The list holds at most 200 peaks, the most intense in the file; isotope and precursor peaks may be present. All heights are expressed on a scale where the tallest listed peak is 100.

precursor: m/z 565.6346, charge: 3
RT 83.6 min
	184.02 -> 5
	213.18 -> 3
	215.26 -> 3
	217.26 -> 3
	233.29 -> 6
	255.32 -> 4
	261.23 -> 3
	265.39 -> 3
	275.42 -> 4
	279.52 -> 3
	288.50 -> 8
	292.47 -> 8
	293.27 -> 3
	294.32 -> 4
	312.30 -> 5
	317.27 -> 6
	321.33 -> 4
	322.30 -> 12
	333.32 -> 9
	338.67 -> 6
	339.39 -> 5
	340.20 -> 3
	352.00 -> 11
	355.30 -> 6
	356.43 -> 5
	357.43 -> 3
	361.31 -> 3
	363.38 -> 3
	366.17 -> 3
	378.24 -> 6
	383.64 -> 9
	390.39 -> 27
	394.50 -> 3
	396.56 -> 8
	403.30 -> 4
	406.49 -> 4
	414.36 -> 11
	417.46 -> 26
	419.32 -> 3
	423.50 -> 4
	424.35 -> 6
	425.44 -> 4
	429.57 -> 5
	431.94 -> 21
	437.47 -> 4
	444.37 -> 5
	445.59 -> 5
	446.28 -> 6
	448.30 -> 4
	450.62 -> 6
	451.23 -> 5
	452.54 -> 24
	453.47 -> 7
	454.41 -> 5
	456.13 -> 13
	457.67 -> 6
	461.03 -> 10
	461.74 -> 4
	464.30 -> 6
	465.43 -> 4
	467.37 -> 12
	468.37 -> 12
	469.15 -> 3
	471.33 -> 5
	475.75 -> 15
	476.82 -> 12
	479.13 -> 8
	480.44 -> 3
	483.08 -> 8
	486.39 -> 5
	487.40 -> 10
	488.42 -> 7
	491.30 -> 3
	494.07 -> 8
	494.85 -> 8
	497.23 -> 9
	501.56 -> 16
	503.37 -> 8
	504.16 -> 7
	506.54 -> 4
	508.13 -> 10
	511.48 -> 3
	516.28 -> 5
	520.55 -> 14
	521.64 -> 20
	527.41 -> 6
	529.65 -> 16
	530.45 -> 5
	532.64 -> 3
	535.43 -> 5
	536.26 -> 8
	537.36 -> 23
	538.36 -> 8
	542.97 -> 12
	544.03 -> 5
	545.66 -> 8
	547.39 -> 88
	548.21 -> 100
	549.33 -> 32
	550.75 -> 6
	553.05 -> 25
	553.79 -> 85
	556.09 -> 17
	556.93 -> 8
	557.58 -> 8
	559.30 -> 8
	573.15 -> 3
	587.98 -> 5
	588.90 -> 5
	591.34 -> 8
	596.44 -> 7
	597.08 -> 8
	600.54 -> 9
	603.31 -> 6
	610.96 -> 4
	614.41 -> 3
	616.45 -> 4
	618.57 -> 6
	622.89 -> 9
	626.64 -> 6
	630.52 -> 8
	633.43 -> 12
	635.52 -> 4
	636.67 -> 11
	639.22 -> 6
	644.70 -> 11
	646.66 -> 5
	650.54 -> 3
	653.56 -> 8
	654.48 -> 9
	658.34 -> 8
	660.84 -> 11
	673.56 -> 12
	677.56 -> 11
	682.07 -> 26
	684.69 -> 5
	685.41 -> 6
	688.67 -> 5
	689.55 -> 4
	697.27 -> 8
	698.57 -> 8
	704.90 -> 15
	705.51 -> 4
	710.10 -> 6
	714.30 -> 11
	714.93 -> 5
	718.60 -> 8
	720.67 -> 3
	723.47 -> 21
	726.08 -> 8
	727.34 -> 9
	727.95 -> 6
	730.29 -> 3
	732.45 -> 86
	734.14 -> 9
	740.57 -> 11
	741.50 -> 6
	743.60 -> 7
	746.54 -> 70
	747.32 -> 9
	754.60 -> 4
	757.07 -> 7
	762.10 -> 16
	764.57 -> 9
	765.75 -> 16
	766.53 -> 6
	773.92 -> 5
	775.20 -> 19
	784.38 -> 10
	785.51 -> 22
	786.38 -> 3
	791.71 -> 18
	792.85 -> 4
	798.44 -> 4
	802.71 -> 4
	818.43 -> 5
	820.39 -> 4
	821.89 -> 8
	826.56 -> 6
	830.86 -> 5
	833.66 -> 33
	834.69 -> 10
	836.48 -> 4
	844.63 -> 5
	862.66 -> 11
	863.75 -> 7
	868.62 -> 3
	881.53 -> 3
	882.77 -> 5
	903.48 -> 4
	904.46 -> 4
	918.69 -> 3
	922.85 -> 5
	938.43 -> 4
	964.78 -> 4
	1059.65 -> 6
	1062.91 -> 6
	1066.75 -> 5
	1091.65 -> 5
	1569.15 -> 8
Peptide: LTSALFSAASGWLGWK
Probability correct: 99%
Modifications: none
Chemical formula: C81H119N19O21
Calculated mass: 1693.8828 Da
Precursor error: -0.5 ppm
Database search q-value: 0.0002
Protein: Rab3 GTPase-activating protein non-catalytic subunit (Rab3gap2, Q8BMG7)
Taxon: Mus musculus
Precursor neutral mass: 1693.882 Da
Peak identities: 746.54 [y6], 833.66 [y7], 390.39 [y3], 417.46 [y7(2+)], 682.07 [b14(2+)], 431.94 [b9(2+)], 775.20 [b15(2+)], 791.71 [y15(2+) or b8], 475.75 [b10(2+)], 633.43 [b6], 644.70 [b13-18(2+)], 862.66 [b9], 834.69 [y7 M+1], 333.32 [y2], 396.56 [b8(2+)], 503.37 [y4], 863.75 [b9 M+1], 720.67 [b7], 215.26 [b2]

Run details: The sample derives from Mus musculus. Sample conditions: run type: fraction series; material: brain; extract: whole proteome, in-gel tryptic digest; fraction: 3. The protein sample was treated with trypsin for digestion. Mass spectrometer LTQ Orbitrap, fragmentation CID. Fragments were measured at unit resolution, so match them within 0.5 m/z.